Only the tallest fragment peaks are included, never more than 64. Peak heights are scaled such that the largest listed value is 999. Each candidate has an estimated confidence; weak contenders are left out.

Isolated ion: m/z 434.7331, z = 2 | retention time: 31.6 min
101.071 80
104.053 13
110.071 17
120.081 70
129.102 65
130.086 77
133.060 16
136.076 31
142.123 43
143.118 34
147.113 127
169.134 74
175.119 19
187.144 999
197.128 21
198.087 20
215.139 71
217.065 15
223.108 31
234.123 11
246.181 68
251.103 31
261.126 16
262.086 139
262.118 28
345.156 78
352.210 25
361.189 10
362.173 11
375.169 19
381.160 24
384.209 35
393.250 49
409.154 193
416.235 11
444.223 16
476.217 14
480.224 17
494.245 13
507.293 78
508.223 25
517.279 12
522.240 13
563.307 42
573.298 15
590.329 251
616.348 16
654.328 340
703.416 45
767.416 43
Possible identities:
- TIM(ox)NFVK (0.99)
Modified residues: oxidation on M3 | Monoisotopic mass: 867.4524 Da | Mass error: -0.9 ppm | Intensity explained: 81% | Source protein: High molecular weight rhoptry protein 2 (RhopH2, C0H571)
Labelled peaks: y1+ 147.113 | y2+ 246.181 | y3+ 393.250 | y4+ 507.293 | y5+ 654.328 | y6+ 767.416 | y6++ 384.209 | b2+ 215.139 | b3+ 362.173 | b4+ 476.217 | y1-H2O+ 129.102 | y1-NH3+ 130.086 | y5-CH4SO+ 590.329 | y6-CH4SO+ 703.416 | y6-CH4SO++ 352.210 | b2-H2O+ 197.128 | a2+ 187.144 | internal-NF-CO 234.123 | internal-IM(ox) 261.126 | internal-M(ox)N 262.086 | internal-NF 262.118 | internal-NFV 361.189 | internal-IM(ox)N 375.169 | internal-M(ox)NF 409.154 | internal-M(ox)NFV 508.223 | internal-IM(ox)NF 522.240 | immonium M 104.053 | immonium F 120.081

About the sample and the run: The sample is from Plasmodium falciparum 3D7. Sample details: material: schizonts (in human erythrocytes); extract: anti-HA immunoprecipitate, SDS-PAGE gel band; fraction: gel band B. Proteins were cut into peptides with trypsin. Peptides were fragmented with HCD and the spectra were recorded on Orbitrap Fusion Lumos.